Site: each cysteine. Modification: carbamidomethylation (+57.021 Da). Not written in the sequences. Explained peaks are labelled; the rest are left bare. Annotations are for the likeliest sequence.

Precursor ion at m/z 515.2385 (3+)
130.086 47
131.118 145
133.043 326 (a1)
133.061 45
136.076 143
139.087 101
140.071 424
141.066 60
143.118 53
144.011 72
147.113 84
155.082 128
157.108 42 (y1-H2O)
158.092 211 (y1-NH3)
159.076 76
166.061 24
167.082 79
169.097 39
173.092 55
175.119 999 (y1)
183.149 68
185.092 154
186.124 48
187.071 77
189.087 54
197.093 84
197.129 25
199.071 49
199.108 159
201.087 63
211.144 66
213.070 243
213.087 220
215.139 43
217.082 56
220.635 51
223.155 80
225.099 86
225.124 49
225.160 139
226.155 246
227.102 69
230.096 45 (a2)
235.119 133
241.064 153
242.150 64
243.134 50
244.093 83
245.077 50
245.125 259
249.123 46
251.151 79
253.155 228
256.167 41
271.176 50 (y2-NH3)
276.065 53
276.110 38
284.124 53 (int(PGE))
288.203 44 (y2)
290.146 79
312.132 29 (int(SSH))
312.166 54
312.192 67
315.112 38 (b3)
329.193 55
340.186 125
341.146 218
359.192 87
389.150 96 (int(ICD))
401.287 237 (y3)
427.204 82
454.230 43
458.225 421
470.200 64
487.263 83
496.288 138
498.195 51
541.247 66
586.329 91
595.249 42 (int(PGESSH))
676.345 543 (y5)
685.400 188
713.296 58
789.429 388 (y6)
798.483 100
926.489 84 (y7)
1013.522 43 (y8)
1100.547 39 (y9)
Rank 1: CPGESSHICDLIR
Match probability: 0.99
Modifications: only the fixed ones
Calculated mass: 1542.6919 Da
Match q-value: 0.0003
Organism: Equus caballus
Residues whose order the peaks leave open: C1-G3, C9-D10

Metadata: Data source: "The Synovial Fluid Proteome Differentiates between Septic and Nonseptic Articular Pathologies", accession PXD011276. In terms of species, the sample is from Equus caballus. Synovial fluid treated with hyaluronidase, low-abundance proteins enriched with ProteoMiner beads, on-bead trypsin digestion with RapiGest; nano-LC C18 2 h gradient, Q Exactive HF positive DDA top12 HCD; Progenesis QI label-free quantification. The digest was prepared with trypsin.